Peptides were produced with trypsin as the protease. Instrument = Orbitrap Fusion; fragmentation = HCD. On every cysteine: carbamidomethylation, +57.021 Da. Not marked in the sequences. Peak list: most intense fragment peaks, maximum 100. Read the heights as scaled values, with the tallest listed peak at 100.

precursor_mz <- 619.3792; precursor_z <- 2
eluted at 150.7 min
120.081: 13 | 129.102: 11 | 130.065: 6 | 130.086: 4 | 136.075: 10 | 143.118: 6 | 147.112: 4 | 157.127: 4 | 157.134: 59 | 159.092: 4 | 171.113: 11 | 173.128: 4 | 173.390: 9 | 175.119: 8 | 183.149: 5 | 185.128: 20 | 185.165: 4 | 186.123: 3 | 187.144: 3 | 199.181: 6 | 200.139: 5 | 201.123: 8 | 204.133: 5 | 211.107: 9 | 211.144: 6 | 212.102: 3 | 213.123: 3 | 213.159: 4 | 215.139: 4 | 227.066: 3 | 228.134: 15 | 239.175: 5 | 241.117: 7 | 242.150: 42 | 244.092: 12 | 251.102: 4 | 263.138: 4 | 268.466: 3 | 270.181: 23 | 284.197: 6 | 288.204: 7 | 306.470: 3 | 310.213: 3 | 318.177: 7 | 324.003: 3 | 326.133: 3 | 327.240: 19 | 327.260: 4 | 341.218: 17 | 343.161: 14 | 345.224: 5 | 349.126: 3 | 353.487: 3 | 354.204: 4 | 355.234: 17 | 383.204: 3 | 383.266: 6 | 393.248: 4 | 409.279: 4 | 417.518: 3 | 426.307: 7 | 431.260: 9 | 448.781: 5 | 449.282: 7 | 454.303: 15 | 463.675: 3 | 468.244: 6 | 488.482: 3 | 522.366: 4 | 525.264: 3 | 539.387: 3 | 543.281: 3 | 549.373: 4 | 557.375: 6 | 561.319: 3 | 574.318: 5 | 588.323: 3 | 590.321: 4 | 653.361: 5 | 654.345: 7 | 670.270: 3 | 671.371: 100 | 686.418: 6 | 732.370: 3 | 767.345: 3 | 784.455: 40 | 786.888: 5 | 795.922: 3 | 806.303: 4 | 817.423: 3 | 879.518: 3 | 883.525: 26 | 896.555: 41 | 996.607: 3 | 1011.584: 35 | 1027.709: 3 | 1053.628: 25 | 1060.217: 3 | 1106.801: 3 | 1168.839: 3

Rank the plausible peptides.
- AIGLVIPE[+14.0157]LNGK | high

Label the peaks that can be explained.
129.102: y1-H2O
130.086: y1-NH3
143.118: int. IG-CO
147.112: y1
157.134: a2
171.113: int. IG
183.149: int. IP-CO
185.128: b2
185.165: int. LV-CO
186.123: y2-H2O
200.139: int. LN-CO
204.133: y2
211.144: int. IP
213.123: int. PE[+14.0157]-CO
213.159: int. LV
228.134: int. LN
241.117: int. PE[+14.0157]
242.150: b3
270.181: int. GLV
284.197: int. IGL
310.213: int. VIP
318.177: y3
327.240: a4
354.204: int. IPE[+14.0157]
355.234: b4
383.266: int. IGLV
426.307: a5
431.260: y4
454.303: b5
468.244: int. PE[+14.0157]LN
525.264: int. PE[+14.0157]LNG
549.373: b6-H2O
574.318: y5
653.361: y6-H2O
654.345: y6-NH3
671.371: y6
784.455: y7
883.525: y8
996.607: y9
1053.628: y10

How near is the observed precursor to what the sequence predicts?
Theoretical m/z 619.3794; mass error -0.3 ppm.

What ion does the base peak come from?
Identity of m/z 671.371: y6 - the last 6 residues (PELNGK), charge 1+.

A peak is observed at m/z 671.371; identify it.
m/z 671.371 is y6: the last 6 residues (PELNGK), charge 1+.